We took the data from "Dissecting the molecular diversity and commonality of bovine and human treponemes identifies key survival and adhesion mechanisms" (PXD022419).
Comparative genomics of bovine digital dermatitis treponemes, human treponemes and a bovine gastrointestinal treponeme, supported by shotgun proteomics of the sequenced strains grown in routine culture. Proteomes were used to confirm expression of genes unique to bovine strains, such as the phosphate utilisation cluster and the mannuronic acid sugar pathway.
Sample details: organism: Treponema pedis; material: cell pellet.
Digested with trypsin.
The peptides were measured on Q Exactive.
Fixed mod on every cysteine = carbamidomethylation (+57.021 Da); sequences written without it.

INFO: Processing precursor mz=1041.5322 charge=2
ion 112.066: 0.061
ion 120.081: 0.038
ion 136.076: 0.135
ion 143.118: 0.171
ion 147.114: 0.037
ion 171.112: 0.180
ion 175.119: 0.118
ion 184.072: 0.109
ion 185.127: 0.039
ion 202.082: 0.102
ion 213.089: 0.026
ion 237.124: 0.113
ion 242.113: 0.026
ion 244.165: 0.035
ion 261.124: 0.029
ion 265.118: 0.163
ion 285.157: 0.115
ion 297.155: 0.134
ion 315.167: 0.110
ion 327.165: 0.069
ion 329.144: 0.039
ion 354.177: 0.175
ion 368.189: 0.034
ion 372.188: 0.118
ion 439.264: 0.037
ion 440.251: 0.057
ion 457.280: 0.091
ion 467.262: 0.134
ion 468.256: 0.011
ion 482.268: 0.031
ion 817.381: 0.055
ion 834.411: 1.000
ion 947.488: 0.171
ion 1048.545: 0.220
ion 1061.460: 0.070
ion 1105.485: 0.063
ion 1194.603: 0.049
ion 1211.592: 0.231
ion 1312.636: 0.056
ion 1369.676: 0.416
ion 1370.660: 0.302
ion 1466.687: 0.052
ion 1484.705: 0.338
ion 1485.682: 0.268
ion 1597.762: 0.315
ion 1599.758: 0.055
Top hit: AVNSLIDGTYTLPGEQTFR (almost certain, 99%)
Theoretical neutral mass: 2081.0429 Da
Mass error: +3.3 ppm
Explained intensity: 77%
Bond coverage: 12 of 18
From protein: Alpha-1,4 glucan phosphorylase (glgP, S5ZNQ0)
Position in protein: 718-736
Order not shown by the fragments: A1-V2, P13-F18
Assigned peaks: {"120.081": "immonium F", "136.076": "immonium Y", "143.118": "a_2", "171.112": "b_2", "175.119": "y_1", "184.072": "int. NS-H2O", "202.082": "int. NS", "237.124": "int. TY-CO", "265.118": "int. TY", "285.157": "b_3", "297.155": "int. NSL-H2O", "315.167": "int. NSL", "354.177": "b_4-H2O", "372.188": "b_4", "467.262": "b_5-H2O", "817.381": "y_7-NH3", "834.411": "y_7", "947.488": "y_8", "1048.545": "y_9", "1211.592": "y_10", "1312.636": "y_11", "1369.676": "y_12", "1466.687": "y_13-H2O", "1484.705": "y_13", "1597.762": "y_14"}